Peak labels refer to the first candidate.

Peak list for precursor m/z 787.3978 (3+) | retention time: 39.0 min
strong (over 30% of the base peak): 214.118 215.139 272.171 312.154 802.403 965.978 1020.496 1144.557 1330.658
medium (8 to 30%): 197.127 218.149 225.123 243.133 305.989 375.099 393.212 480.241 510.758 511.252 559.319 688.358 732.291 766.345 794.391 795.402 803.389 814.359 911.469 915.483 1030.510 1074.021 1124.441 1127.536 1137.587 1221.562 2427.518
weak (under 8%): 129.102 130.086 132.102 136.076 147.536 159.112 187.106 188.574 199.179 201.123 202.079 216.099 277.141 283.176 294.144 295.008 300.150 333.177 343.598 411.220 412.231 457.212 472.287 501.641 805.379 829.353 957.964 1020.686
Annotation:
  272.171 y2
  472.287 y4
  559.319 y5
  688.358 y6
  802.403 y7
  915.483 y8
  1030.510 y9
  1144.557 y10
  1330.658 y12
  1127.536 y10-NH3
Sequence: (+42.01)-FQWRKEISVNDLNESSIPR [probable]
Mods: acetylation on the N-terminus
Chemical formula: C104H162N30O33
Calculated monoisotopic mass: 2359.1921 Da
Error: -8.7 ppm
Explained intensity: 38%
Bond coverage: 9 of 18
Protein: Motile sperm domain-containing protein 2 (MOSPD2, Q8NHP6)
Residues: 69-87
Precursor neutral mass: 2359.172 Da
Residues the ladder does not order: F1-I7, S8-V9, S16-I17, P18-R19

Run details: The material is from Homo sapiens. Fragmented by HCD.